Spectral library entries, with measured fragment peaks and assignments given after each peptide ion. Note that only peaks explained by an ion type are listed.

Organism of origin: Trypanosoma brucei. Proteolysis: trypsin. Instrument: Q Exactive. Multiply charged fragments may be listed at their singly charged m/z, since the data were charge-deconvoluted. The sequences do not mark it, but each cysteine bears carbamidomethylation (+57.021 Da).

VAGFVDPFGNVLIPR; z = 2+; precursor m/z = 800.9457
120.081 <32> Imm-F
143.118 <14> a2
171.113 <19> b2
175.120 <14> y1
177.103 <8> int(GF-CO)
183.149 <7> int(IP-CO)
199.181 <7> int(LI-CO)
205.098 <5> int(GF)
211.145 <5> int(IP)
213.088 <3> int(DP)
227.176 <7> int(LI)
228.135 <25> b3
272.173 <27> y2
276.134 <10> int(AGF)
304.166 <4> int(GFV)
347.208 <27> a4
375.202 <16> b4
385.253 <6> y3
498.341 <3> y4
768.478 <7> y7
915.550 <11> y8
1012.597 <100> y9
1127.626 <37> y10
1226.694 <13> y11
Estimated probability: 0.99

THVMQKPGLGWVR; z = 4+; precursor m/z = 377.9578
104.053 <45> Imm-M
110.072 <41> Imm-H
158.093 <43> y1-NH3
159.092 <32> Imm-W
175.119 <100> y1
222.124 <14> y3-NH3++
239.114 <41> b2
274.188 <55> y2
338.183 <38> b3
460.270 <16> y3
517.289 <24> y4
879.450 <10> b8
Estimated probability: 0.99

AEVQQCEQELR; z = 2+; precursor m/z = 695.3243
101.072 <19> Imm-Q
102.055 <14> Imm-E
158.093 <7> y1-NH3
173.092 <37> a2
175.119 <81> y1
201.087 <100> b2
272.161 <32> a3
288.204 <17> y2
300.155 <15> b3
417.246 <8> y3
545.303 <7> y4
595.276 <6> y9++
674.341 <20> y5
834.378 <76> y6
945.409 <17> y7-NH3
962.433 <74> y7
1072.480 <37> y8-H2O
1073.461 <30> y8-NH3
1090.495 <36> y8
1189.557 <28> y9
Estimated probability: 0.99

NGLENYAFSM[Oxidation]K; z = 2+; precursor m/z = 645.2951
102.056 <22> Imm-E
120.081 <31> Imm-F
129.103 <100> y1-H2O
130.086 <24> y1-NH3
136.076 <67> Imm-Y
144.077 <24> a2
147.113 <39> y1
172.072 <83> b2
268.129 <24> b3-NH3
285.156 <54> b3
294.148 <20> y2
317.182 <19> y3-CH4SO
381.180 <42> y3
464.249 <17> y4-CH4SO
528.250 <37> b5
535.287 <24> y5-CH4SO
599.289 <46> y5
698.353 <15> y6-CH4SO
762.348 <18> b7
812.400 <40> y7-CH4SO
876.387 <18> y7
941.439 <45> y8-CH4SO
1005.436 <39> y8
Estimated probability: 0.99